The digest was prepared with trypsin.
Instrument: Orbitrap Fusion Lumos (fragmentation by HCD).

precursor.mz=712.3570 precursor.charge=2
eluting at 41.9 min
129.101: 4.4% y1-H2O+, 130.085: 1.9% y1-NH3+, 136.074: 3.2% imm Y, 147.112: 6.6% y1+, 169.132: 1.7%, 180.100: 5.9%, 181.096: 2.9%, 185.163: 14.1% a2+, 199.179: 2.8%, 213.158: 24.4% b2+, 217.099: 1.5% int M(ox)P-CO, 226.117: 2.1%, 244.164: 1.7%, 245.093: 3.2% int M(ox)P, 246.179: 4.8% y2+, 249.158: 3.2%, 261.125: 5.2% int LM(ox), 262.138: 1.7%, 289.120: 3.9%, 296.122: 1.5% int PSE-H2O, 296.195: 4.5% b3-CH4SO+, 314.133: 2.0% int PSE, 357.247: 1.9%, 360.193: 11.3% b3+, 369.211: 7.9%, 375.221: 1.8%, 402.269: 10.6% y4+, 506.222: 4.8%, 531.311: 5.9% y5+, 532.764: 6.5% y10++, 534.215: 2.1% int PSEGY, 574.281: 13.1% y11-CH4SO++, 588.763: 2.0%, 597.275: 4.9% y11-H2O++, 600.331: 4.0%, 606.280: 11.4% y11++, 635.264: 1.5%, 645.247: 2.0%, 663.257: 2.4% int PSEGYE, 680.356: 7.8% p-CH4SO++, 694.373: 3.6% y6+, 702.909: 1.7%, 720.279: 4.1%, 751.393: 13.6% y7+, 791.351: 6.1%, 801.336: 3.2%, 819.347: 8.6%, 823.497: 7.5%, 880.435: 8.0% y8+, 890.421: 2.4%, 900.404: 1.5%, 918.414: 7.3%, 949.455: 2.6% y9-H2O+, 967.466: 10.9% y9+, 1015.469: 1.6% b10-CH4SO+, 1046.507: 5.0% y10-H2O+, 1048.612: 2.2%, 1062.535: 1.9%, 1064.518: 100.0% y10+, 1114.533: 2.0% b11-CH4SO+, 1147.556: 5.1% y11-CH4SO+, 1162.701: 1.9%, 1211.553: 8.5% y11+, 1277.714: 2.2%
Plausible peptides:
* VLM(ox)PSEGYEGVVK: 99%
PTMs: oxidation on M3
Calculated monoisotopic mass: 1422.7065 Da
Precursor mass error: -4.9 ppm
Intensity explained: 75%
Cleavages seen: 10 of 12
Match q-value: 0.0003
Measured neutral mass: 1422.699 Da